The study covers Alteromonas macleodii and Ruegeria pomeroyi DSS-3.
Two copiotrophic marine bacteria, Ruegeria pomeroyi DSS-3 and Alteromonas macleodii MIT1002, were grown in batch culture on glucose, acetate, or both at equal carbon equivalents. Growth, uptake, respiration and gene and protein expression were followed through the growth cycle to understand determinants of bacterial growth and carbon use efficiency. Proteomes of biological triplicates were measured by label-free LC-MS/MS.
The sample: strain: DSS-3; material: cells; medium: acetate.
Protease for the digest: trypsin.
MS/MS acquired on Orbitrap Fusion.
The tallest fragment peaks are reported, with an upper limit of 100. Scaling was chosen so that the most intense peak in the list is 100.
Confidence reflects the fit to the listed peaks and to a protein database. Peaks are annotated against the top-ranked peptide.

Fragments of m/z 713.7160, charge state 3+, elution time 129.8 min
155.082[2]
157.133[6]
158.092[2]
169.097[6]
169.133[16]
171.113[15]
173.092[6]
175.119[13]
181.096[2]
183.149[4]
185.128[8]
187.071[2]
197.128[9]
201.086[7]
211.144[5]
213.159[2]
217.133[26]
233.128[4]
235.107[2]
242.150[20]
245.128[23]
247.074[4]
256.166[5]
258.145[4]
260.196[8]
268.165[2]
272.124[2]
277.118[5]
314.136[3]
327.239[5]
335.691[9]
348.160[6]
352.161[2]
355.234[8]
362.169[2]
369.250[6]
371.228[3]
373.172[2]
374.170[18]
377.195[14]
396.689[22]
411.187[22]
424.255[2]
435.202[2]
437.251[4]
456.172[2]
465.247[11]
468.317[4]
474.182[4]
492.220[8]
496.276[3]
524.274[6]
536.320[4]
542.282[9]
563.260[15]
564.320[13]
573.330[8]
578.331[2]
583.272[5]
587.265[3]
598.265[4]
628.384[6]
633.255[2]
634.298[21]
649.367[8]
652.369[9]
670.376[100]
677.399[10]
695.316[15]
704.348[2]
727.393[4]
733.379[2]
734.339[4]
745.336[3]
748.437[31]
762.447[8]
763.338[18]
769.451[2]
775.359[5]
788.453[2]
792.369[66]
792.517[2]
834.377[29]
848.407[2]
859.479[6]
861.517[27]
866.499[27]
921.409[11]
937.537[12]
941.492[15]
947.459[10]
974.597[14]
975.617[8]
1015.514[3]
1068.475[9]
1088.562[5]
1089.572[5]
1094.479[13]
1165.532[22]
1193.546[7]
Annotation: y1 +R at 175.119 | y3 +ME at 435.202 | y4 +Y at 598.265 | y5 +P at 695.316 | y5++ at 348.160 | y6 +P at 792.369 | y6++ at 396.689 | y7 +E at 921.409 | y8 +F at 1068.475 | y9 +P at 1165.532 | y9++ at 583.272 | b2 +VI at 213.159 | b4 +DH at 465.247 | b4++ at 233.128 | b5 +V at 564.320 | b6 +L at 677.399 | b7 +A at 748.437 | b8 +L at 861.517 | b9 +L at 974.597 | y1-NH3 at 158.092 | a4 at 437.251 | a5 at 536.320 | internal DHV at 352.161 | internal PFE at 374.170
Call: VIDHVLALLPFEPPYMER 99%
Modified residues: none | Chemical formula: C101H155N23O26S | Precursor error: +1.3 ppm | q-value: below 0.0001 | Taxon: Ruegeria pomeroyi | Observed mass: 2138.126 Da | Residues the ladder does not order: V1-I2, D3-H4, M16-E17
Probable co-eluting peptide: VAALLSGDVDFIAPVPPTDLK [z=3] - b2 at 171.113 | b3 at 242.150 | y2 at 260.196 | b4 at 355.234 | b5 at 468.317 | y6 at 670.376 | b8 at 727.393 | y8 at 866.499 | y9 at 937.537 | b10 at 941.492 | b11 at 1088.562